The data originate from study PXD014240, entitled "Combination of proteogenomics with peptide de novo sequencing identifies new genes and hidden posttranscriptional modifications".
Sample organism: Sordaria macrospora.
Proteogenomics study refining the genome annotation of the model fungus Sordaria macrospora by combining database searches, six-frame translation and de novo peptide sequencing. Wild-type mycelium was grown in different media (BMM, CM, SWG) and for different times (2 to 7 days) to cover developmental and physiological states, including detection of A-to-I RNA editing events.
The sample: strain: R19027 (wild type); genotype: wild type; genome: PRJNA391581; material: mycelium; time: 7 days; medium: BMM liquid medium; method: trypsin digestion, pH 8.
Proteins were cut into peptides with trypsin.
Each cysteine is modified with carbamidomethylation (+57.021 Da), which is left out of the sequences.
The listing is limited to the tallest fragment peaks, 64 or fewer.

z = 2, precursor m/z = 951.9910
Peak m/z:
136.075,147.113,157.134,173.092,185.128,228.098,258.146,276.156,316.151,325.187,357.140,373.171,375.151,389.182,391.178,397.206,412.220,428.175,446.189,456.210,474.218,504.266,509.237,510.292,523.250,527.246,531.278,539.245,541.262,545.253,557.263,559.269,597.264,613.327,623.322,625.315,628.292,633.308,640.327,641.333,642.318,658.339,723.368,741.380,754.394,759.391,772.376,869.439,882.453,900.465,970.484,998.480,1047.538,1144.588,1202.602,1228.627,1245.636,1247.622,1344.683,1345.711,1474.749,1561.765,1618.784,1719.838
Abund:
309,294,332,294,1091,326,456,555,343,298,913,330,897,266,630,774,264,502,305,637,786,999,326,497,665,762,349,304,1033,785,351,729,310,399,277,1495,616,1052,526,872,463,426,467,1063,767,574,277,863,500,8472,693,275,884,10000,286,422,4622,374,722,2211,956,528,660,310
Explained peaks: y1 +K at 147.113; y2 +E at 276.156; y3 +D at 391.178; y4 +I at 504.266; y5 +E at 633.308; y8 +PGL at 900.465; y9 +F at 1047.538; y10 +P at 1144.588; y11 +T at 1245.636; y11++ at 623.322; b2 +IA at 185.128; b6 at 559.269; b7 +V at 658.339; b8 +T at 759.391; y2-H2O at 258.146; y3-H2O at 373.171; y8-H2O at 882.453; y14-NH3++ at 772.376; b4-H2O at 325.187; b5-H2O at 412.220; b6-H2O at 541.262; b7-H2O at 640.327; b8-H2O at 741.380; a2 at 157.134; a6 at 531.278; AT internal at 173.092; SEV internal at 316.151; TGSE internal at 375.151; PGLE internal at 397.206; PGLEI internal at 510.292; PGLEID internal at 625.315; PFPGLE internal at 641.333
Assignment: IATGSEVTPFPGLEIDEK
Confidence in the match: 99%
Mods: none
Chemical formula: C85H135N19O30
Monoisotopic mass: 1901.9622 Da
Mass error: +2.7 ppm
Matched intensity: 69%
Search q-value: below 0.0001
Protein: Dihydrolipoyl dehydrogenase (SMACR_08297, A0A8S8ZJB7)
Position in protein: 178-195
Neutral mass: 1901.967 Da
Peptide ends: one end was not made by the enzyme
Stretches of unproven order: I1-A2, T3-E6, P11-L13